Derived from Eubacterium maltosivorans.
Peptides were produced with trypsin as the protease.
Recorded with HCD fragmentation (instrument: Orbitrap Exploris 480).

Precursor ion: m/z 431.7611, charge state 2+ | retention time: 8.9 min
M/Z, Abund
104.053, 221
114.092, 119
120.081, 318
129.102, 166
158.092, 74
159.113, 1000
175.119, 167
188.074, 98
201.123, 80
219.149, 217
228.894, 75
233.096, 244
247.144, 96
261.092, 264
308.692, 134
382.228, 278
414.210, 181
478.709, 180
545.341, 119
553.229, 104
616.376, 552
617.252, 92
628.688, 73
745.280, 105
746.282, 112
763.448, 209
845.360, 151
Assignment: VFAEKIR (95%)
PTMs: none | Molecular formula: C40H67N11O10 | Theoretical neutral mass: 861.5072 Da | Explained intensity: 40% | Backbone bonds with an ion: 4 of 6 | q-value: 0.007 | Source protein: Aspartyl/glutamyl-tRNA(Asn/Gln) amidotransferase subunit B (gatB, A0A4P9CBZ1) | Residues: 166-172 | Organism: Eubacterium maltosivorans | Order not fixed by the main ion series: E4-I6
Peak identities: 616.376 y5; 120.081 imm. F; 382.228 y6(2+); 219.149 a2; 763.448 y6; 175.119 y1; 308.692 y5(2+); 545.341 y4; 247.144 b2; 158.092 y1-NH3